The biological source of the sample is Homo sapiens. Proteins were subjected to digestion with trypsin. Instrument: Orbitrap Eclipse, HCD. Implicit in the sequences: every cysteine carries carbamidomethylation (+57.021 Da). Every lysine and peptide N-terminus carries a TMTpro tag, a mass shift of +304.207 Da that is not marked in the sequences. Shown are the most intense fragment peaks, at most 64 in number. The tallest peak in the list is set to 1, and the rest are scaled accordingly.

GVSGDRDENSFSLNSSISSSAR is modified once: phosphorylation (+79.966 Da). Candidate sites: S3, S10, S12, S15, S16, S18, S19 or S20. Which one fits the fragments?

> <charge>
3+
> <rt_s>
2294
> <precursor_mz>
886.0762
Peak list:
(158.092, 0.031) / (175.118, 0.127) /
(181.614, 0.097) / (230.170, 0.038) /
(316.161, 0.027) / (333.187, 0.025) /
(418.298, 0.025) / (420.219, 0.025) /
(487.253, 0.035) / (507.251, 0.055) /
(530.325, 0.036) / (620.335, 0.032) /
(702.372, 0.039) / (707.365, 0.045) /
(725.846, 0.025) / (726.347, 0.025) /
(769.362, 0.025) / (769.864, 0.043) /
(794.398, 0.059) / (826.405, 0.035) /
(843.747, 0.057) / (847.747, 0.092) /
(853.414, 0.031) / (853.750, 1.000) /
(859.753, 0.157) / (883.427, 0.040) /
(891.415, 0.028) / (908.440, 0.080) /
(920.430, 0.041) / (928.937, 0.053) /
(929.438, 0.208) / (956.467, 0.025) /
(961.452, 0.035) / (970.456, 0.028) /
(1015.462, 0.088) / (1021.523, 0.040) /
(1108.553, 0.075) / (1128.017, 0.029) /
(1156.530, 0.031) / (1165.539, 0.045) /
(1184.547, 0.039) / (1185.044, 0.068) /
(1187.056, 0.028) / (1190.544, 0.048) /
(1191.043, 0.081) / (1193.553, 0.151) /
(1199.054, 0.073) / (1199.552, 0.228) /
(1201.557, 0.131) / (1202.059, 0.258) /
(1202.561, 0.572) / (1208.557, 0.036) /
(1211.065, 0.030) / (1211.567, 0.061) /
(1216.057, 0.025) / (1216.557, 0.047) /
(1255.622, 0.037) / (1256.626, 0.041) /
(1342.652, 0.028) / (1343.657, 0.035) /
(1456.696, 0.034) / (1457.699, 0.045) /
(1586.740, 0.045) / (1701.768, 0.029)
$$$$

It is on S3, making the peptide GVS[+79.9663]GDRDENSFSLNSSISSSAR. Looking at y17 2+ at 928.937, y13 at 1342.652 and y14 at 1456.696, the match is with S3, not with S10. Ion evidence (y17 2+ at 928.937, y11 at 1108.553 and y12 at 1255.622) fits S3, not S12. Take y8 at 794.398, y9 at 908.440 and y11 at 1108.553: this evidence fits S3 and not S15.

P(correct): 99%
Matched peaks: 175.118 = y1 | 333.187 = y3 | 420.219 = y4 | 507.251 = y5 | 620.335 = y6 | 707.365 = y7 | 794.398 = y8 | 908.440 = y9 | 1021.523 = y10 | 1108.553 = y11 | 1255.622 = y12 | 1342.652 = y13 | 1456.696 = y14 | 928.937 = y17 2+ | 158.092 = y1-NH3 | 316.161 = y3-NH3 | 891.415 = y9-NH3 | 920.430 = y17-NH3 2+ | 530.325 = b3-H3PO4 | 702.372 = b5-H3PO4 | 487.253 = b7-H3PO4 2+ | 725.846 = b11-H3PO4 2+ | 769.362 = b12-H3PO4 2+ | 853.414 = p-H3PO4 3+ | 726.347 = b11-H3PO4 2+ isotope | 769.864 = b12-H3PO4 2+ isotope | 1256.626 = y12 isotope | 1343.657 = y13 isotope | 1457.699 = y14 isotope